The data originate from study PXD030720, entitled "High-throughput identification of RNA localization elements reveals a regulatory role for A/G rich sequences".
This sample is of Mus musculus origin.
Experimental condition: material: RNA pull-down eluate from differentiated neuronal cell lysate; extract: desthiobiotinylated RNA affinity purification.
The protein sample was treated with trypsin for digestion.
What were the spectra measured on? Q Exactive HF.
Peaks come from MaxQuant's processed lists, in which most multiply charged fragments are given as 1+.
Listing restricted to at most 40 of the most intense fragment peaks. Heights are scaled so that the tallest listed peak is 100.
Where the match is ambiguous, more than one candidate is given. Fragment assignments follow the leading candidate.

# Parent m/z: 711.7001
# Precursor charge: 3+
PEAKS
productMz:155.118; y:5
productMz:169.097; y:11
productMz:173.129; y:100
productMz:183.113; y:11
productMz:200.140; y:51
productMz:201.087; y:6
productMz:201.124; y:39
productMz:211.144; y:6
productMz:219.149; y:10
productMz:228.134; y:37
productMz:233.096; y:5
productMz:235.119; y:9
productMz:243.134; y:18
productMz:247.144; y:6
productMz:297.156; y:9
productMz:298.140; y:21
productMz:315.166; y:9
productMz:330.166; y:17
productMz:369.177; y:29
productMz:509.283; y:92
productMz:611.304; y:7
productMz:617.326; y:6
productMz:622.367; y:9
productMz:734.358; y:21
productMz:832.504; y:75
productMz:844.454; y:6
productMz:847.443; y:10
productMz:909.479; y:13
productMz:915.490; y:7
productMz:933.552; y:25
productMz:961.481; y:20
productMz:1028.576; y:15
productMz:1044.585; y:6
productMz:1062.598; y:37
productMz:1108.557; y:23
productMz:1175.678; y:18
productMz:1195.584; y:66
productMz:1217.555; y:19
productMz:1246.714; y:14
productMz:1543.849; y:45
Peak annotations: 509.283 is y4 | 622.367 is y5 | 832.504 is y7 | 933.552 is y8 | 1062.598 is y9 | 1175.678 is y10 | 1246.714 is y11 | 1543.849 is y14 | 201.124 is b2 | 330.166 is b3 | 1044.585 is y9-H2O | 183.113 is b2-H2O | 173.129 is a2 | 169.097 is internal-PA | 201.087 is internal-AE | 211.144 is internal-PL | 235.119 is internal-PH | 243.134 is internal-IE | 298.140 is internal-EPA | 369.177 is internal-PAEA | 611.304 is internal-PAEAIE
Peptide call: TVEMEPAEAIETPLLPHQK
Confidence: 99%
Elemental formula: C94H153N23O31S
Calculated monoisotopic mass: 2132.0824 Da
From protein: Helicase-like transcription factor (Hltf, Q6PCN7)
Residues: 227-245
Protein's organism: Mus musculus
Precursor neutral mass: 2132.078 Da